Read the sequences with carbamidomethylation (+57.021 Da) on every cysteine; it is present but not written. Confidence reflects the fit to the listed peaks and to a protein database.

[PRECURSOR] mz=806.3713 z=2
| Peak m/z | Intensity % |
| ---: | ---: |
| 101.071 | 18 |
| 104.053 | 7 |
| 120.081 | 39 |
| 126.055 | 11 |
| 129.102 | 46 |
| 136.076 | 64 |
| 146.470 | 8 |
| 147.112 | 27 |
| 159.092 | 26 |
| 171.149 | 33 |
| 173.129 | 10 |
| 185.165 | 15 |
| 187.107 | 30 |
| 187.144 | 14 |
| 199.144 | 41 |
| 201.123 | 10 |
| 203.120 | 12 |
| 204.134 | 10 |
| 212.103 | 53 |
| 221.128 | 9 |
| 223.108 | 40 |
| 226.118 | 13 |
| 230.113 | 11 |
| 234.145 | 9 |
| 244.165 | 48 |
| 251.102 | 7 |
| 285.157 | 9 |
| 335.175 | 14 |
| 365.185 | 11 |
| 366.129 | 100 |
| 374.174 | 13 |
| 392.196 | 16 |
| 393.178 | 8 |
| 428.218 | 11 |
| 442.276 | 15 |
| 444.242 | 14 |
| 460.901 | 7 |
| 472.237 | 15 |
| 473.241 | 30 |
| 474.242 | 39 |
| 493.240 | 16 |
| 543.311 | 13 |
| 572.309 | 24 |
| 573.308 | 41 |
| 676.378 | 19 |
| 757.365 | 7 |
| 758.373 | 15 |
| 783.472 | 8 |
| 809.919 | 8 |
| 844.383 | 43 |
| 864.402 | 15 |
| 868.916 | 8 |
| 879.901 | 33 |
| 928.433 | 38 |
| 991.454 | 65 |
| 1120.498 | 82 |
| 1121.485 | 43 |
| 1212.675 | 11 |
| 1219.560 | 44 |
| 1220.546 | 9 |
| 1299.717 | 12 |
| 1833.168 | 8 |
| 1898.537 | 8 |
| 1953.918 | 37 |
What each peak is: 104.053: imm(M), 120.081: imm(F), 129.102: y1-H2O+, 136.076: imm(Y), 147.112: y1+, 187.107: y2-NH3+, 204.134: y2+, 212.103: b3-H2O+, 230.113: b3+, 335.175: y3+, 365.185: a4+, 392.196: y4+, 393.178: b4+, 493.240: y5+, 844.383: y8+, 991.454: y9+, 1120.498: y10+, 1219.560: y11+, 1220.546: b11+
Top hit: GTAYVEFSTYTGMGK, 0.99
Modifications: none | Formula: C72H106N16O24S | Precursor mass error: -0.4 ppm | Explained intensity: 39% | Cleavages seen: 10 of 14 | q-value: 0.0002 | Protein's organism: Trypanosoma brucei

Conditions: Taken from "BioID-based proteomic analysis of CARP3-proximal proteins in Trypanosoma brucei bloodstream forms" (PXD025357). The sample analysed here came from Trypanosoma brucei. Recorded for this sample: material: cells; time: bloodstream form. Enzyme used for proteolysis: trypsin. The instrument in this experiment was Q Exactive. The software merged each recognised isotope cluster into one peak at charge 1.